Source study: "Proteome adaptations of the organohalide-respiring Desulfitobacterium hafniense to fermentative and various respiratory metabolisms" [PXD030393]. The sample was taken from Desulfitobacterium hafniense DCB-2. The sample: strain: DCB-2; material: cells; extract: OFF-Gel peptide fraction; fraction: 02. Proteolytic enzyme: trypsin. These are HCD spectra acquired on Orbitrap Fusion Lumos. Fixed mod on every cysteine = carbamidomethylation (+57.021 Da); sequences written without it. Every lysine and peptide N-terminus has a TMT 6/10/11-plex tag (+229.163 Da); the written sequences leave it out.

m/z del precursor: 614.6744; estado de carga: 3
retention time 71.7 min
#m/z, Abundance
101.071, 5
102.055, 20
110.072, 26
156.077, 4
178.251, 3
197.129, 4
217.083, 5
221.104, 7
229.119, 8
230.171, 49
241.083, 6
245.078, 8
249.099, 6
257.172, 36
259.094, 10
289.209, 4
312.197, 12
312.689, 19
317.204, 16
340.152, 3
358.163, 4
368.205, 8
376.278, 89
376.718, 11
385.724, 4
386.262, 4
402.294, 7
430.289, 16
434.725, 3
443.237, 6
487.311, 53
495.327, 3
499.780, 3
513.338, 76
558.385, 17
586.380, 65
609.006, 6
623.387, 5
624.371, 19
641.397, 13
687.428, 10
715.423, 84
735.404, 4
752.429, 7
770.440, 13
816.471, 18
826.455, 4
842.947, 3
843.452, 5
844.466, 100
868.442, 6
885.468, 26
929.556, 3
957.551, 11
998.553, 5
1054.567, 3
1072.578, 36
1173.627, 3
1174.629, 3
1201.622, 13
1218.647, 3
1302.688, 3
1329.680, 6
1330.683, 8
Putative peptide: SIGVEEIDEQHK
Match confidence: very strong
Modified residues: only the fixed ones
Formula: C74[13C]8H134N18[15N]2O27
Backbone bonds with an ion: 11 of 11
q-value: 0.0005
Protein: Hemerythrin-like metal-binding protein (Dhaf_0183, B8FZG8)
Species: Desulfitobacterium hafniense
Precursor neutral mass: 1841.001 Da
Peptide ends: one end was not made by the enzyme
Marked peaks: 844.466: b6, 376.278: y1, 715.423: b5, 513.338: y2, 586.380: b4, 487.311: b3, 230.171: whole tag, 257.172: y2(2+), 1072.578: b8, 110.072: imm(H), 885.468: y5, 102.055: imm(E), 624.371: y3-NH3, 312.689: y3-NH3(2+), 816.471: a6, 558.385: a4, 317.204: b1, 430.289: b2, 641.397: y3, 1201.622: b9, 770.440: y4, 376.718: y4-H2O(2+), 957.551: b7, 259.094: int. EE, 687.428: a5, 245.078: int. DE, 229.119: int. VE, 1330.683: b10 iso1, 752.429: y4-H2O, 402.294: a2, 609.006: prec-NH3(3+), 241.083: int. EE-H2O, 868.442: y5-NH3, 1329.680: b10, 443.237: y5(2+), 998.553: y6, 101.071: imm(Q), 623.387: y3-H2O, 217.083: int. DE-CO, 358.163: int. VEE, 289.209: a1, 385.724: y4(2+), 826.455: b6-H2O, 340.152: int. VEE-H2O, 1054.567: b8-H2O, 495.327: y2-H2O, 1174.629: a9 iso1, 1173.627: a9, 499.780: y6(2+), 434.725: y5-NH3(2+), 929.556: a7